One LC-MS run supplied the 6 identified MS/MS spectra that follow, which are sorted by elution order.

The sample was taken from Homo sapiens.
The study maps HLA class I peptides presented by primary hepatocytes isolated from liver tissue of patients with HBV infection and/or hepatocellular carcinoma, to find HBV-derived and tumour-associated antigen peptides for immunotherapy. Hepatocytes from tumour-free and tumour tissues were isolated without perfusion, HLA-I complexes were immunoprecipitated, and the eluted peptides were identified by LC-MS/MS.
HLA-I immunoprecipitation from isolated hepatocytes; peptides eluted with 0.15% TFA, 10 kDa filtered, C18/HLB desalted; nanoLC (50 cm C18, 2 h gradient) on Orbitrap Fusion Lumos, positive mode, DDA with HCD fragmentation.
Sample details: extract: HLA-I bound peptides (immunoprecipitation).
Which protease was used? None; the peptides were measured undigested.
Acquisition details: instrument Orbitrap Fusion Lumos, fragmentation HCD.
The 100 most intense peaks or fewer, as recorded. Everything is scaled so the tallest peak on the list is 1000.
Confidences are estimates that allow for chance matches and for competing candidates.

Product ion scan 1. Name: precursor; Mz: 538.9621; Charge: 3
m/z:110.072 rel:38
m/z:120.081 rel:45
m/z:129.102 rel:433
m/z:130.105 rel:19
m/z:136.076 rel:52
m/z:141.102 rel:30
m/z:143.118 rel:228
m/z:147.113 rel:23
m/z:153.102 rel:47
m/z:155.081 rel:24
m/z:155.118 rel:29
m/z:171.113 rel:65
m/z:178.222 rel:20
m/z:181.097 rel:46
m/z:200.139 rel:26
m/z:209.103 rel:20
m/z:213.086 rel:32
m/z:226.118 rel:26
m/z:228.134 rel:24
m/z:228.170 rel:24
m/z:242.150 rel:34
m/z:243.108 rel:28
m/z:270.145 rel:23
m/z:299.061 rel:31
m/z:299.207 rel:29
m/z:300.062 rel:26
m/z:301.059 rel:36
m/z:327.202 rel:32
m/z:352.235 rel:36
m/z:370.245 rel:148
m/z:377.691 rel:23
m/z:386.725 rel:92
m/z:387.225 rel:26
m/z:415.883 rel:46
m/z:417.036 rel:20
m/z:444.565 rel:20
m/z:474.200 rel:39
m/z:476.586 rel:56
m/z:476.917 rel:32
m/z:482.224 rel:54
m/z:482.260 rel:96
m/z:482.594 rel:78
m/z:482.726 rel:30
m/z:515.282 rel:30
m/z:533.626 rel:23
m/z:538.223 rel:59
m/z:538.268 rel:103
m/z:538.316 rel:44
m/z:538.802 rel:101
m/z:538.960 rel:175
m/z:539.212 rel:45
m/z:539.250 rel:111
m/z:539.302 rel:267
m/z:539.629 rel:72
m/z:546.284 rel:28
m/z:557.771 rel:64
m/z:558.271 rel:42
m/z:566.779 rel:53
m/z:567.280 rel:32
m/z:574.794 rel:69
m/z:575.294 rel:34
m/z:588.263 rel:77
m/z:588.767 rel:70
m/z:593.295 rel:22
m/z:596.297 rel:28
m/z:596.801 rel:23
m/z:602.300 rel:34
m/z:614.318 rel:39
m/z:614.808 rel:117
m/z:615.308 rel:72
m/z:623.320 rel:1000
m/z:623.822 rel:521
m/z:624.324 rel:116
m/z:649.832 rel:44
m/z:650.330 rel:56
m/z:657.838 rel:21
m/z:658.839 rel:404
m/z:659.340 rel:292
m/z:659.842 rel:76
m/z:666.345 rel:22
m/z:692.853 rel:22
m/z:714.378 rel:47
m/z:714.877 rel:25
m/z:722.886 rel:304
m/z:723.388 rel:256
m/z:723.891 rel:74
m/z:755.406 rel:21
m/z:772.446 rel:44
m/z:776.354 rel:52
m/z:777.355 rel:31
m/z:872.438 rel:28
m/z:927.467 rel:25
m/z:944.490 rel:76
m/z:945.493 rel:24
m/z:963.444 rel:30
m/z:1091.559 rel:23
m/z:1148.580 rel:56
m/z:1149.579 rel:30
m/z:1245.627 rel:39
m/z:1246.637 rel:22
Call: AVKAPGFGDNRKNQL
Confidence: 99%
Theoretical neutral mass: 1613.8638 Da | Backbone bonds with an ion: 8 of 14 | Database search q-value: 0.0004 | From protein: 60 kDa heat shock protein, mitochondrial (HSPD1, P10809) | Protein's organism: Homo sapiens | Neutral mass: 1613.864 Da
Assigned peaks: 120.081 immonium F, 141.102 b3-18^2+, 143.118 a2, 153.102 b2-18, 155.081 PG internal, 171.113 b2, 200.139 KA internal, 226.118 APG internal, 228.170 VK internal, 242.150 y2-18, 243.108 NQ internal, 299.207 b3, 352.235 b4-18, 370.245 b4, 386.725 y6^2+, 387.225 y6^2+ 13C, 474.200 PGFGD internal, 482.260 y13^3+, 482.594 y13^3+ 13C, 515.282 y14^3+, 538.960 parent^3+, 546.284 y9^2+, 574.794 y10^2+, 575.294 y10^2+ 13C, 614.318 y11-18^2+, 614.808 y11-17^2+, 615.308 y11-17^2+ 13C, 623.320 y11^2+, 623.822 y11^2+ 13C, 624.324 y11^2+ 13C2, 649.832 y12-18^2+, 650.330 y12-17^2+, 658.839 y12^2+, 659.340 y12^2+ 13C, 659.842 y12^2+ 13C2, 714.378 y13-17^2+, 714.877 y13-17^2+ 13C, 722.886 y13^2+, 723.388 y13^2+ 13C, 723.891 y13^2+ 13C2, 772.446 y6, 927.467 y8-17, 944.490 y8, 945.493 y8 13C, 1091.559 y9, 1148.580 y10, 1149.579 y10 13C, 1245.627 y11, 1246.637 y11 13C

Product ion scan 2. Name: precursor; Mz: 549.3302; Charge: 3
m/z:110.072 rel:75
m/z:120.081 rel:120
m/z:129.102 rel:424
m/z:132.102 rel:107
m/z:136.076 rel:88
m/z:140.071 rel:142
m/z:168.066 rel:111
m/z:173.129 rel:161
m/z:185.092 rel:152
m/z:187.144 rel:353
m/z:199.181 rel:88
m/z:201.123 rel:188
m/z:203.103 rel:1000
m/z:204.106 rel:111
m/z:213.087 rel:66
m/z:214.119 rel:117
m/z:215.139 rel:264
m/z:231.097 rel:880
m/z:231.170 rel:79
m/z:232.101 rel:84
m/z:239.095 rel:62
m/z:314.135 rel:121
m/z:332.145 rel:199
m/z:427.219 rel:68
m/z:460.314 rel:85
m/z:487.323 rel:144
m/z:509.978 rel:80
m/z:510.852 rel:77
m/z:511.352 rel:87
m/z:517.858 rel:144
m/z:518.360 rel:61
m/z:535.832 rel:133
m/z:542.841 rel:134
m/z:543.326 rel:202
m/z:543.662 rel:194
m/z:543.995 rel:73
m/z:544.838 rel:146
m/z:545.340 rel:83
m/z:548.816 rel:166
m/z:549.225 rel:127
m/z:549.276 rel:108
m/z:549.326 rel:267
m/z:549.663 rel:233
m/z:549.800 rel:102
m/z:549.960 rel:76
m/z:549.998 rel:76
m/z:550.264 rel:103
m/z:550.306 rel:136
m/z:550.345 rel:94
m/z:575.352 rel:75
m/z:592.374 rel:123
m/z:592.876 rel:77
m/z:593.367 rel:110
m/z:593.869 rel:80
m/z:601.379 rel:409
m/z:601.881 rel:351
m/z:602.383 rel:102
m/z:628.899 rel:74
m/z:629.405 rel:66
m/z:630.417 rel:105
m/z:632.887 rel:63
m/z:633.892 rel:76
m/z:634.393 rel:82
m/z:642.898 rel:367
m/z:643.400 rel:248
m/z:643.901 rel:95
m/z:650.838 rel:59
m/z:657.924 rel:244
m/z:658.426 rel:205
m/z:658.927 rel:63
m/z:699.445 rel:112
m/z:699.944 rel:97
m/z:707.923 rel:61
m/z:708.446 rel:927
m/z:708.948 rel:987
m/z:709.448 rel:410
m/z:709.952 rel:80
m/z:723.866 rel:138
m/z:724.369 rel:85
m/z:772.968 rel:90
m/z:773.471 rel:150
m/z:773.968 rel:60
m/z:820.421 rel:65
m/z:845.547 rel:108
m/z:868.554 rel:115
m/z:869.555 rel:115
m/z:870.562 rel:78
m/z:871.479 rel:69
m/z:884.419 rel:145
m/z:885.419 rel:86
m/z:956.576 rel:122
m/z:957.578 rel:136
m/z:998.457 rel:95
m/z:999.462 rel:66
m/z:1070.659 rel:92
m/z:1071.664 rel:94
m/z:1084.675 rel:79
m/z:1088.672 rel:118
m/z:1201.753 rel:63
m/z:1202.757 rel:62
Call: TETIIDKSKAVKTVL
Confidence: 99%
Theoretical neutral mass: 1644.9662 Da | Backbone bonds with an ion: 11 of 14 | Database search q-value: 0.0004 | From protein: Hydroxymethylglutaryl-CoA synthase, mitochondrial (HMGCS2, P54868) | Protein's organism: Homo sapiens | Neutral mass: 1644.969 Da
Assigned peaks: 132.102 y1, 173.129 TV-28 internal, 187.144 TI-28 internal, 201.123 TV internal, 203.103 a2, 204.106 a2 13C, 213.087 b2-18, 215.139 TI internal, 231.097 b2, 231.170 y2, 232.101 b2 13C, 314.135 b3-18, 332.145 b3, 427.219 b4-18, 460.314 y4, 487.323 y9^2+, 535.832 y10-18^2+, 543.326 parent-18^3+, 543.662 parent-18^3+ 13C, 543.995 parent-18^3+ 13C2, 544.838 y10^2+, 545.340 y10^2+ 13C, 549.326 parent^3+, 549.663 parent^3+ 13C, 549.998 parent^3+ 13C2, 592.374 y11-18^2+, 592.876 y11-18^2+ 13C, 601.379 y11^2+, 601.881 y11^2+ 13C, 602.383 y11^2+ 13C2, 630.417 y6, 657.924 y12^2+, 658.426 y12^2+ 13C, 658.927 y12^2+ 13C2, 699.445 y13-18^2+, 699.944 y13-18^2+ 13C, 708.446 y13^2+, 708.948 y13^2+ 13C, 709.448 y13^2+ 13C2, 709.952 y13^2+ 13C3, 772.968 y14^2+, 773.471 y14^2+ 13C, 773.968 y14^2+ 13C2, 845.547 y8, 1070.659 y10-18, 1071.664 y10-18 13C, 1088.672 y10, 1201.753 y11, 1202.757 y11 13C

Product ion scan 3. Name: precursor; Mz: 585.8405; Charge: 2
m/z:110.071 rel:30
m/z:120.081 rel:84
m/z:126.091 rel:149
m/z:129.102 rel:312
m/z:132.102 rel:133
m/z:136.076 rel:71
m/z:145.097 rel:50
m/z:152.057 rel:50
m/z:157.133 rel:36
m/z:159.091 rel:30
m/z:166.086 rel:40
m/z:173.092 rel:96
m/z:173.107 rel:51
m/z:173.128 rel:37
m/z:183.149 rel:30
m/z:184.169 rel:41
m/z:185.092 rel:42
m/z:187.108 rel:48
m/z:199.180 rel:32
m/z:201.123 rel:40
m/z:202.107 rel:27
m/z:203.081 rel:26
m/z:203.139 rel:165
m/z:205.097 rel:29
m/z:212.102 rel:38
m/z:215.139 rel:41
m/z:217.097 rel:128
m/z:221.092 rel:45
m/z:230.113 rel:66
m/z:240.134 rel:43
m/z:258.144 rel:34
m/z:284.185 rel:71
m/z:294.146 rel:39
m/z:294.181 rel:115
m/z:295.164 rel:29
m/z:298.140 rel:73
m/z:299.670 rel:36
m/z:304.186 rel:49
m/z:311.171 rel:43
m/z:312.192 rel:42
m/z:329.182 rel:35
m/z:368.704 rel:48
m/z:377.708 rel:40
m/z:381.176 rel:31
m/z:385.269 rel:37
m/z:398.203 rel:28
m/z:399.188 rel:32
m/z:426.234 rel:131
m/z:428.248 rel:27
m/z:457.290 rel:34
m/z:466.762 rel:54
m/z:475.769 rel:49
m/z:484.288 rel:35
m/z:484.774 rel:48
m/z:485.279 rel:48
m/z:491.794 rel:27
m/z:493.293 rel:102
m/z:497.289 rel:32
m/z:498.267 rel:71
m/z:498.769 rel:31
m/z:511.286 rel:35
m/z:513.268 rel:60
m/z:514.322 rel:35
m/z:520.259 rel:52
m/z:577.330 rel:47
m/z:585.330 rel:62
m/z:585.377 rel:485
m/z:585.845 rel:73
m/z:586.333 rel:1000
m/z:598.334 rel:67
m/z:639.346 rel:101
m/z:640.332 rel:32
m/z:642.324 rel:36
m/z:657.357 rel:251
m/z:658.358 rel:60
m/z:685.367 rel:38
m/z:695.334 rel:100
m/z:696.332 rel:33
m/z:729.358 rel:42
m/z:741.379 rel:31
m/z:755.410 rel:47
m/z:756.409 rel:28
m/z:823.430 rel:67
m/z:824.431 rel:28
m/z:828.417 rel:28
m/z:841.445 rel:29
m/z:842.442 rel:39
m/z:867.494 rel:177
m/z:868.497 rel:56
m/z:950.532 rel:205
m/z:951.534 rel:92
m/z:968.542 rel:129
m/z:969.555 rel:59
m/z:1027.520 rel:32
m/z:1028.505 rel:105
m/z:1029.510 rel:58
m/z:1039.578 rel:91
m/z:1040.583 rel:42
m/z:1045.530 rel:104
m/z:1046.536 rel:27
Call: KVAEQTPLTAL
Confidence: 99%
Theoretical neutral mass: 1169.6656 Da | Backbone bonds with an ion: 6 of 10 | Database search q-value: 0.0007 | From protein: Aldehyde dehydrogenase, mitochondrial (ALDH2, P05091) | Protein's organism: Homo sapiens | Neutral mass: 1169.666 Da
Assigned peaks: 132.102 y1, 203.139 y2, 294.181 TPL-18 internal, 304.186 y3, 312.192 TPL internal, 329.182 b6^2+, 368.704 b7-18^2+, 377.708 b7^2+, 428.248 b4, 475.769 b9-18^2+, 484.774 b9^2+, 485.279 b9^2+ 13C, 511.286 b10-18^2+, 514.322 y5, 577.330 parent-17^2+, 639.346 b6-18, 640.332 b6-17, 657.357 b6, 658.358 b6 13C, 867.494 b8, 868.497 b8 13C, 950.532 b9-18, 951.534 b9-18 13C, 968.542 b9, 1039.578 b10, 1040.583 b10 13C

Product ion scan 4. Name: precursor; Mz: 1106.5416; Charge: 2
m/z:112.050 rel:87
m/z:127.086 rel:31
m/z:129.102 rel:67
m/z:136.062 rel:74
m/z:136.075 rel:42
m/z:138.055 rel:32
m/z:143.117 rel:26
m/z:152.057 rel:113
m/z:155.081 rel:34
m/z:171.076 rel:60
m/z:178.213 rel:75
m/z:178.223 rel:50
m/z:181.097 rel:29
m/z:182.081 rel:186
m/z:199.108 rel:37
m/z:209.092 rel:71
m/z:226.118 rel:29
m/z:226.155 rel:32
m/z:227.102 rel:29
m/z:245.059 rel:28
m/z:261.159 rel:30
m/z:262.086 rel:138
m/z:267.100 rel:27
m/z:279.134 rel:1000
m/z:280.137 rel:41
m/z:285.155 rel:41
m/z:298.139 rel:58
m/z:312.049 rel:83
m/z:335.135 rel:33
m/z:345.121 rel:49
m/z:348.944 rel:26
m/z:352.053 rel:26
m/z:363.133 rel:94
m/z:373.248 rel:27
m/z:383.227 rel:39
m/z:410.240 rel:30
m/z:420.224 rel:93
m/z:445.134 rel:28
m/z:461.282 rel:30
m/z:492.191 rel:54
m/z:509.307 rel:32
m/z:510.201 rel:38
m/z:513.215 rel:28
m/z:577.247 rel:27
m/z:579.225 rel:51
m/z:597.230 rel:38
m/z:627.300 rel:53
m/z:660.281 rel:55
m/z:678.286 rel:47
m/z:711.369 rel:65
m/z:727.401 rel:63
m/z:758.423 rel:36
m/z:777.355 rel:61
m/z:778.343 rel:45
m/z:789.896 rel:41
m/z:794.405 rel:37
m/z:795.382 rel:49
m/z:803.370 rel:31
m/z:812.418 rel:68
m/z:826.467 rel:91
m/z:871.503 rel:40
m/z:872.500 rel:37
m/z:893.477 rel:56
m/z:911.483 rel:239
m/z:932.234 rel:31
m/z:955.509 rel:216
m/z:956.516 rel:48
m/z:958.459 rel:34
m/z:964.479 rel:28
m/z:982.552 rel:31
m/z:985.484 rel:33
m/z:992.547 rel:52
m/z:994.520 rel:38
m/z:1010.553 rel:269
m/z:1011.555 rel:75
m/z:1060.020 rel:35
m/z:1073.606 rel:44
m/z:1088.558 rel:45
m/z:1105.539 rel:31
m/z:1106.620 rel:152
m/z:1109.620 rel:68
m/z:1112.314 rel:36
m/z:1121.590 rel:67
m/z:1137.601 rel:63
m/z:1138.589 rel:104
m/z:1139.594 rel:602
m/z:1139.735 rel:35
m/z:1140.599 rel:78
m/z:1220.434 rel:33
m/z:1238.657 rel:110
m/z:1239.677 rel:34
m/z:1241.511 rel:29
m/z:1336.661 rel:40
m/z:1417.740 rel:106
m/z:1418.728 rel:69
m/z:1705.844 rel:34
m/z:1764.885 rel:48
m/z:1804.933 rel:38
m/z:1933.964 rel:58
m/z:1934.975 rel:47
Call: M[Oxidation]NTFSVVPSPKVSDTVVEPY
Confidence: 90%
Theoretical neutral mass: 2211.0769 Da | Backbone bonds with an ion: 7 of 19 | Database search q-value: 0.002 | Neutral mass: 2211.069 Da
Assigned peaks: 136.075 immonium Y, 182.081 y1, 245.059 b2-17, 262.086 b2, 279.134 y2, 280.137 y2 13C, 335.135 a3, 345.121 b3-18, 363.133 b3, 383.227 SVVP internal, 410.240 PSPK internal, 492.191 b4-18, 509.307 PSPKV internal, 510.201 b4, 579.225 b5-18, 597.230 b5, 678.286 b6-18, 777.355 b7-18, 778.343 b7-17, 1140.599 b11-64, 1239.677 b12-64, 1705.844 b16, 1933.964 b18, 1934.975 b18 13C

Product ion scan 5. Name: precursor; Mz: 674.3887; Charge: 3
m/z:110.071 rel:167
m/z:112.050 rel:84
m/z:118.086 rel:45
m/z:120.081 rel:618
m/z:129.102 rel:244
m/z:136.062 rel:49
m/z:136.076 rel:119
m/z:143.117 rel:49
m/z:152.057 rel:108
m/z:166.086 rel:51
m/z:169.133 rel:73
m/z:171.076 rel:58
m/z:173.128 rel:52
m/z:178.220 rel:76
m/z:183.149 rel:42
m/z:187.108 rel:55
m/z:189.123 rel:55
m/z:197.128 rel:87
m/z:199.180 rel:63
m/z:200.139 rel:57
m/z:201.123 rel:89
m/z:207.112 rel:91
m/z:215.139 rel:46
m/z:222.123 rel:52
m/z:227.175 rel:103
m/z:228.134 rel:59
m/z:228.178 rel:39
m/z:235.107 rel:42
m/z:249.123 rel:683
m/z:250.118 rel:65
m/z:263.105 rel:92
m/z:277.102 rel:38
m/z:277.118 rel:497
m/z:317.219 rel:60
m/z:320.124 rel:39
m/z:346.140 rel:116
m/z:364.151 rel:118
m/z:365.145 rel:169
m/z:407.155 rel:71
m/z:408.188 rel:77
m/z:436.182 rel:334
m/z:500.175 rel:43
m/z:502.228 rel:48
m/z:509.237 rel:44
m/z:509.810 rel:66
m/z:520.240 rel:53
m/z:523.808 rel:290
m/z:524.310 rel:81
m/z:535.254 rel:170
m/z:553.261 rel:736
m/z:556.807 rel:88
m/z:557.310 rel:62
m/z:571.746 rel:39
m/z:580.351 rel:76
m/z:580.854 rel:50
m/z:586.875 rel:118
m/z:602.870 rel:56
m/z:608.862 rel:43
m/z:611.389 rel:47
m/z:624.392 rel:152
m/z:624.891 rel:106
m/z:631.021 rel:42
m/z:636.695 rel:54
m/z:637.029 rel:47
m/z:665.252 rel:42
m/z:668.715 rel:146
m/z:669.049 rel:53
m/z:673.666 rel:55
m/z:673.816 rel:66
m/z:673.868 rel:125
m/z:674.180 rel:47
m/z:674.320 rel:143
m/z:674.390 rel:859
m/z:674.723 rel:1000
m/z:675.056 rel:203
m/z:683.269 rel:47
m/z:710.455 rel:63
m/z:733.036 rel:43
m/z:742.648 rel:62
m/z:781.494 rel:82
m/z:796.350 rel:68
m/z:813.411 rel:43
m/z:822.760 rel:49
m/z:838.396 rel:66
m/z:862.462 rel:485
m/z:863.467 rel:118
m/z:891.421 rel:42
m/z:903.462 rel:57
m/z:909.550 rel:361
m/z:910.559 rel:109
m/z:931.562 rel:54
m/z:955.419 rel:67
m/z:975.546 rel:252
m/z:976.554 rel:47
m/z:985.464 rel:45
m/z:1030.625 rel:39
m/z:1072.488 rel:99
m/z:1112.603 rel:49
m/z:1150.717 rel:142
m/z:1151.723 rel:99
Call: RLVLEVAQHLGESTVRTI
Confidence: 90%
Theoretical neutral mass: 2020.1429 Da | Backbone bonds with an ion: 7 of 17 | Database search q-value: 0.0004 | From protein: ATP synthase F(1) complex subunit beta, mitochondrial (ATP5F1B, P06576) | Protein's organism: Homo sapiens | Neutral mass: 2020.144 Da
Assigned peaks: 110.071 immonium H, 215.139 y2-18, 523.808 b9^2+, 524.310 b9^2+ 13C, 556.807 y10^2+, 557.310 y10^2+ 13C, 580.351 b10^2+, 580.854 b10^2+ 13C, 608.862 b11^2+, 611.389 b5, 668.715 parent-17^3+, 669.049 parent-17^3+ 13C, 674.390 parent^3+, 674.723 parent^3+ 13C, 675.056 parent^3+ 13C2, 710.455 b6, 781.494 b7, 862.462 y8, 863.467 y8 13C, 909.550 b8, 910.559 b8 13C, 975.546 y9, 976.554 y9 13C, 1112.603 y10

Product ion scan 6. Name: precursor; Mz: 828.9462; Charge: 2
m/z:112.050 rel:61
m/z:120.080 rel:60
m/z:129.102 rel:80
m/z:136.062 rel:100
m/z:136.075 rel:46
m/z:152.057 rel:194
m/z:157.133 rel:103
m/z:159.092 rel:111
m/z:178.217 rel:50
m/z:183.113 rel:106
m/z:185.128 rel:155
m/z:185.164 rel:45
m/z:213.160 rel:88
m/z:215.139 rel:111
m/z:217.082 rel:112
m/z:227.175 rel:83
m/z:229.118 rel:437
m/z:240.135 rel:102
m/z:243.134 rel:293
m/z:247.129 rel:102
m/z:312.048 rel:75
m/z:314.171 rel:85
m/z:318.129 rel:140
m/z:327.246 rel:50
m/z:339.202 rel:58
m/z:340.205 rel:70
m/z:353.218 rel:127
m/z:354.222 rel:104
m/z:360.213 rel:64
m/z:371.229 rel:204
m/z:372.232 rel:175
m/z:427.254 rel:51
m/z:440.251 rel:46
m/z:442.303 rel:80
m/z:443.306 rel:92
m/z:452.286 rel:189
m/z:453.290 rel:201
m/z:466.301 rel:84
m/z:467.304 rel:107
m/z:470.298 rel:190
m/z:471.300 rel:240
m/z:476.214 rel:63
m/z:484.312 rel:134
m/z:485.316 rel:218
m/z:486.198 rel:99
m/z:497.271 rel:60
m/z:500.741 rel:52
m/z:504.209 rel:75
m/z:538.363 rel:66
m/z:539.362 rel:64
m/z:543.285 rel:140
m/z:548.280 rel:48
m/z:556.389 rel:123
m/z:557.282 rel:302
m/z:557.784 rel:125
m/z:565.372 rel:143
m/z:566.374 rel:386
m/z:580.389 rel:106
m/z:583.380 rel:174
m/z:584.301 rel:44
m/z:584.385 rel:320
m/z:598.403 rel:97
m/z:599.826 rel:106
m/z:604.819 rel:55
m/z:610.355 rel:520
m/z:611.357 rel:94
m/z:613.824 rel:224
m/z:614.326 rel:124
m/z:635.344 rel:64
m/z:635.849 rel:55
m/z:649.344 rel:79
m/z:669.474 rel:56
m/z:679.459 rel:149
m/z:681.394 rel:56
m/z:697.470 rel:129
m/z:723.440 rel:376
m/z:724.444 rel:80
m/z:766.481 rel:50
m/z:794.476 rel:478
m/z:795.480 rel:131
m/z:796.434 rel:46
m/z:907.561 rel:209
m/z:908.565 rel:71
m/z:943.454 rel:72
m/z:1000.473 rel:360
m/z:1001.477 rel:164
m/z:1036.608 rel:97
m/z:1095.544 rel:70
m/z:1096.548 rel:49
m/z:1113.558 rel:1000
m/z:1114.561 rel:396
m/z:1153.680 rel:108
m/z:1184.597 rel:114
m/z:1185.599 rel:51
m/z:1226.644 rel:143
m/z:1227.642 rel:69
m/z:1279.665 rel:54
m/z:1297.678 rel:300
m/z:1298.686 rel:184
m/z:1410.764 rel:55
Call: TDTWPKDVGILALEV
Confidence: 99%
Theoretical neutral mass: 1655.8770 Da | Backbone bonds with an ion: 9 of 14 | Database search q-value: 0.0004 | From protein: Hydroxymethylglutaryl-CoA synthase, mitochondrial (HMGCS2, P54868) | Protein's organism: Homo sapiens | Neutral mass: 1655.878 Da
Assigned peaks: 159.092 immonium W, 217.082 b2, 229.118 y2-18, 247.129 y2, 314.171 ALE internal, 318.129 b3, 360.213 y3, 427.254 LALE internal, 440.251 PKDV internal, 476.214 a4, 486.198 b4-18, 497.271 PKDVG internal, 500.741 b9^2+, 504.209 b4, 548.280 b10-18^2+, 557.282 b10^2+, 557.784 b10^2+ 13C, 604.819 b11-18^2+, 610.355 PKDVGI internal, 611.357 PKDVGI internal 13C, 613.824 b11^2+, 614.326 b11^2+ 13C, 649.344 b12^2+, 943.454 b8, 1000.473 b9, 1001.477 b9 13C, 1095.544 b10-18, 1096.548 b10-18 13C, 1113.558 b10, 1114.561 b10 13C, 1153.680 y11, 1226.644 b11, 1227.642 b11 13C, 1279.665 b12-18, 1297.678 b12, 1298.686 b12 13C, 1410.764 b13